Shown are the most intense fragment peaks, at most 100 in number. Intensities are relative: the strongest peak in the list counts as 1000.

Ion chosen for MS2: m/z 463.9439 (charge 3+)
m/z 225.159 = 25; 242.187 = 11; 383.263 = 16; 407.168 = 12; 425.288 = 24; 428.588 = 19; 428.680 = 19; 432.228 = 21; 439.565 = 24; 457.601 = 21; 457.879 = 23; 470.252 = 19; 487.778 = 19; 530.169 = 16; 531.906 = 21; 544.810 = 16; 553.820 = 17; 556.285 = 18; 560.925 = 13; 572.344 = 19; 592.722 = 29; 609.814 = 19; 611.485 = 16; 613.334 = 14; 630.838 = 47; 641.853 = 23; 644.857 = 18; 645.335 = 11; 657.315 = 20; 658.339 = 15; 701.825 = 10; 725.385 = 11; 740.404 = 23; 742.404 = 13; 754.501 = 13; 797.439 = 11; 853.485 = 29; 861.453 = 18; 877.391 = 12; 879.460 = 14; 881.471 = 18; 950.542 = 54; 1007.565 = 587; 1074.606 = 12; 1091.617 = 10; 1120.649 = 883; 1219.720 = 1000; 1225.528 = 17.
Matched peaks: 1219.720 -> y10, 1120.649 -> y9, 1007.565 -> y8, 950.542 -> y7, 853.485 -> y6, 740.404 -> y5, 383.263 -> b4, 242.187 -> a3
Hits:
  GLVLGPIHK(hib)NQK | 80%
  GLVLGPIHKNQK(hib) | 5%
Protein: Amino acid transporter heavy chain SLC3A2 (Slc3a2, P10852)
Protein's organism: Mus musculus

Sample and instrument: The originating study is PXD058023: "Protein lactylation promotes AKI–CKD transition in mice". Sample source (organism): Mus musculus. Sample conditions: material: kidney. Proteins were digested with trypsin. What were the spectra measured on? timsTOF Pro. Fragment peaks have been charge-reduced to 1+ wherever their charge could be determined.